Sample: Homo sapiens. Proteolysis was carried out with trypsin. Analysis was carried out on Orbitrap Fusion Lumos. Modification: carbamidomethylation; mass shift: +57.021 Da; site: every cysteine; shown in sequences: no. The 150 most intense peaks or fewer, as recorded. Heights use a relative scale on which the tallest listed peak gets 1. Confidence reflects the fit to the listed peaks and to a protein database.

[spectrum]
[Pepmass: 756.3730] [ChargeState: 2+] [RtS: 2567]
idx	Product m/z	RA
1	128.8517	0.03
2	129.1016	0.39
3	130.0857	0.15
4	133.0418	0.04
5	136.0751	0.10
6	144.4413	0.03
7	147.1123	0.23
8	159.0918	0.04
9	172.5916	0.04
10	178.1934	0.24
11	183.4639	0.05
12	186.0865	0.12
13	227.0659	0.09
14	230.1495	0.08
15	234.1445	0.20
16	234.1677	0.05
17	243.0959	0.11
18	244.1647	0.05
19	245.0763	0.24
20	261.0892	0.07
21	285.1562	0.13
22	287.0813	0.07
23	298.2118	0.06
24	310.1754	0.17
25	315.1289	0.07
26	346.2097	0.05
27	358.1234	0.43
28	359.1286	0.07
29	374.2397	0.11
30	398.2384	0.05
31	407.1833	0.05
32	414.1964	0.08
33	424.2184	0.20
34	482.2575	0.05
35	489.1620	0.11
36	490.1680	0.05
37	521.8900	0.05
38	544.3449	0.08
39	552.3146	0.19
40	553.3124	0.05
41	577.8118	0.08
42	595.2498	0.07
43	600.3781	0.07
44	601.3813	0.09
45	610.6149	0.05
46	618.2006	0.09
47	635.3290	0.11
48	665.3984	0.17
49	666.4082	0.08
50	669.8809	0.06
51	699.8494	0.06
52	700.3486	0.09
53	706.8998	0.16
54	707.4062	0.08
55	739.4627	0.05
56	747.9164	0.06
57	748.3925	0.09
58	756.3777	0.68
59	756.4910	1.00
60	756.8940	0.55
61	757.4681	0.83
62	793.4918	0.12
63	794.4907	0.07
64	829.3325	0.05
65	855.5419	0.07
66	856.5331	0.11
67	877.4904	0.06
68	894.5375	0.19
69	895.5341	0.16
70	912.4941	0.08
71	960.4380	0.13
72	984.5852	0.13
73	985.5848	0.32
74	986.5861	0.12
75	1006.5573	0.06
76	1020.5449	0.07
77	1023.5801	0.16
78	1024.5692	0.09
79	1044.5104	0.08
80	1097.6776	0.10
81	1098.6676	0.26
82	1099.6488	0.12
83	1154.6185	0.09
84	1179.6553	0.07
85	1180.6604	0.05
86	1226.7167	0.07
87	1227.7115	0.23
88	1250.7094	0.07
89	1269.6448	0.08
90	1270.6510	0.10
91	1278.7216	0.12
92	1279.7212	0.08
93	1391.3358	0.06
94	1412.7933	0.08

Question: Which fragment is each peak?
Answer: 147.1123 is y1 | 310.1754 is y2 | 424.2184 is y3 | 552.3146 is y4 | 665.3984 is y5 | 793.4918 is y6 | 894.5375 is y7 | 1023.5801 is y8 | 1154.6185 is y9 | 577.8118 is y9 2+ | 1269.6448 is y10 | 635.3290 is y10 2+ | 699.8494 is y11 2+ | 243.0959 is b2 | 358.1234 is b3 | 489.1620 is b4 | 618.2006 is b5 | 960.4380 is b8 | 129.1016 is y1-H2O | 130.0857 is y1-NH3 | 1006.5573 is y8-NH3 | 829.3325 is b7-H2O | 136.0751 is immonium Y | 359.1286 is b3 isotope | 490.1680 is b4 isotope | 700.3486 is y11 2+ isotope | 794.4907 is y6 isotope | 895.5341 is y7 isotope | 1270.6510 is y10 isotope

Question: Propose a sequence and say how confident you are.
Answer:
1) (ac)-AEDMETKIKNYK	99%
Further peaks fit a co-eluting peptide: VGQEIEVRPGIVSK (2+, m/z 755.93): 234.1445 is y2 | 285.1562 is b3 | 414.1964 is b4 | 855.5419 is y8 | 984.5852 is y9